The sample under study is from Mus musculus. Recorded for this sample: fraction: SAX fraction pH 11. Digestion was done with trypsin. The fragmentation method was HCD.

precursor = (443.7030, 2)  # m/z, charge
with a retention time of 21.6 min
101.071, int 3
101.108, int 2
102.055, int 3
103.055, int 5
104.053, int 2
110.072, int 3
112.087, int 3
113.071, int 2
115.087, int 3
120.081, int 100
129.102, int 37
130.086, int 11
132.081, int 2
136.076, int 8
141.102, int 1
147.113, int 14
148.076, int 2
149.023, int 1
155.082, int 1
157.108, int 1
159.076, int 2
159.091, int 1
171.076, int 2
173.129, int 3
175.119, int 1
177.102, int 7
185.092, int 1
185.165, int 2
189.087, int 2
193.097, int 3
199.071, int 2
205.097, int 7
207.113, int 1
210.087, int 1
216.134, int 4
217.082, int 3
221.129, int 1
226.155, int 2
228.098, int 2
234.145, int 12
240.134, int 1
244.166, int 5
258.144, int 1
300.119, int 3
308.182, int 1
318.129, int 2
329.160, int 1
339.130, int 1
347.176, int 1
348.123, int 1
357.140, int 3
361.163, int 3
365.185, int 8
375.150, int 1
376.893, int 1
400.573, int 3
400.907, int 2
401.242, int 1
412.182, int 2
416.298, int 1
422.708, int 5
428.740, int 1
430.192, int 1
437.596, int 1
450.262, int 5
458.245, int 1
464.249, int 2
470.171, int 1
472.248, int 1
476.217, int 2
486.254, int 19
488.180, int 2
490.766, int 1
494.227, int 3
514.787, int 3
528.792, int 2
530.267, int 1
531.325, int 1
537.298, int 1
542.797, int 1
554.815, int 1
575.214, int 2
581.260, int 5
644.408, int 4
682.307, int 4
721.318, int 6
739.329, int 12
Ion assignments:
y1 +K: 147.113
y2 +S: 234.145
y3 +M: 365.185
y4 +E: 494.227
y5 +S: 581.260
y6 +T: 682.307
y7 +G: 739.329
b2 +FG: 205.097
y1-H2O: 129.102
y1-NH3: 130.086
y2-H2O: 216.134
y3-H2O: 347.176
y4-H2O: 476.217
y7-H2O: 721.318
y7-H2O++: 361.163
a2: 177.102
internal GT: 159.076
internal TS-H2O: 171.076
internal TS: 189.087
internal SE-H2O: 199.071
internal SE: 217.082
internal TSE-H2O: 300.119
internal TSE: 318.129
internal SEM: 348.123
internal GTSE: 375.150
Imm-K: 101.108
Imm-E: 102.055
Imm-M: 104.053
Imm-F: 120.081
Top candidate: FGTSEMSK
Estimated confidence: confident
Mods: none
Precursor error: +1.4 ppm
Backbone bonds with an ion: 7 of 7
Protein match: E3 SUMO-protein ligase RanBP2 (Ranbp2, Q9ERU9)
Location: 1538-1545
Protein's organism: Mus musculus
Neutral mass: 885.391 Da